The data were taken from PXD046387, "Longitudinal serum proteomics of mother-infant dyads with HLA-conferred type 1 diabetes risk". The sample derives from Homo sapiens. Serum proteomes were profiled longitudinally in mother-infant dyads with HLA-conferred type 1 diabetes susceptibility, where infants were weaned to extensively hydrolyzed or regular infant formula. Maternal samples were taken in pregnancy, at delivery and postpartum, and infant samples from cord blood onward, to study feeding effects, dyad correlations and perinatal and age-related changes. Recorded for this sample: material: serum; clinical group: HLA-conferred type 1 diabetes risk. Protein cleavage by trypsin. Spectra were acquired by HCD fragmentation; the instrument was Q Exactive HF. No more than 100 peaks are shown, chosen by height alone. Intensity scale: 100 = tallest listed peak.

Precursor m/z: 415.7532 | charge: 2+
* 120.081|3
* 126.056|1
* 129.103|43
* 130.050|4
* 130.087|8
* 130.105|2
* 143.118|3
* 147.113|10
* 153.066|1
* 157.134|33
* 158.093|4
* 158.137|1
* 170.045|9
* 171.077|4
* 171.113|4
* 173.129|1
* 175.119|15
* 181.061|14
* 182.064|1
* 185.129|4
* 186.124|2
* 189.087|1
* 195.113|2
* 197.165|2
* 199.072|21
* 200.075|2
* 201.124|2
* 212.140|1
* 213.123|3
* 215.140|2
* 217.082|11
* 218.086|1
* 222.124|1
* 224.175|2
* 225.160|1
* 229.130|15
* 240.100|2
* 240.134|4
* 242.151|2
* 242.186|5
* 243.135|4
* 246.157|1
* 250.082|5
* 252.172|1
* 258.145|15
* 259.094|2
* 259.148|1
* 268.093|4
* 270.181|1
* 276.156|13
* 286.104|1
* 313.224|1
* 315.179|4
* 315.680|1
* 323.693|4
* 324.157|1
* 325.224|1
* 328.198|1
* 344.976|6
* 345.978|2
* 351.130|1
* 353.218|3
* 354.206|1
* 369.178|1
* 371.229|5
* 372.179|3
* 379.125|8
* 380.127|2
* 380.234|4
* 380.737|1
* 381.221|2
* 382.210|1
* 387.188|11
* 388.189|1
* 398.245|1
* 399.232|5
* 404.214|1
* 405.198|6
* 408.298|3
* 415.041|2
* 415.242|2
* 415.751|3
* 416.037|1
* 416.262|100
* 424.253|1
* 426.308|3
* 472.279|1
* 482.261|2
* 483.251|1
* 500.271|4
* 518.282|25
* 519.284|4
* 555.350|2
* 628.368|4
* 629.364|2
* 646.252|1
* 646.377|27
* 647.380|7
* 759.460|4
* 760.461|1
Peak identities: y1-H2O = 129.103, y1-NH3 = 130.087, y1-H2O isotope = 130.105, y1 = 147.113, a2 = 157.134, a2 isotope = 158.137, b2 = 185.129, internal-LE-CO = 215.140, internal-LK = 242.186, internal-LE = 243.135, y2-H2O = 258.145, internal-EE = 259.094, y2-H2O isotope = 259.148, y2 = 276.156, b3 = 313.224, y5-NH3++ = 315.179, y5-NH3++ isotope = 315.680, y5++ = 323.693, y6-H2O++ = 371.229, internal-LEE = 372.179, y6++ = 380.234, y6++ isotope = 380.737, y3-H2O = 387.188, y3-H2O isotope = 388.189, y3 = 405.198, b4-H2O = 408.298, prec++ = 415.751, b4 = 426.308, y4-H2O = 500.271, y4 = 518.282, y4 isotope = 519.284, b5 = 555.350, y5-H2O = 628.368, y5 = 646.377, y5 isotope = 647.380, y6 = 759.460, y6 isotope = 760.461
Top candidate: ALKLEEK (0.99)
Formula: C37H67N9O12; Precursor error: +1.1 ppm; Intensity explained: 48%; Specificity: one end was not made by the enzyme; Order not shown by the fragments: none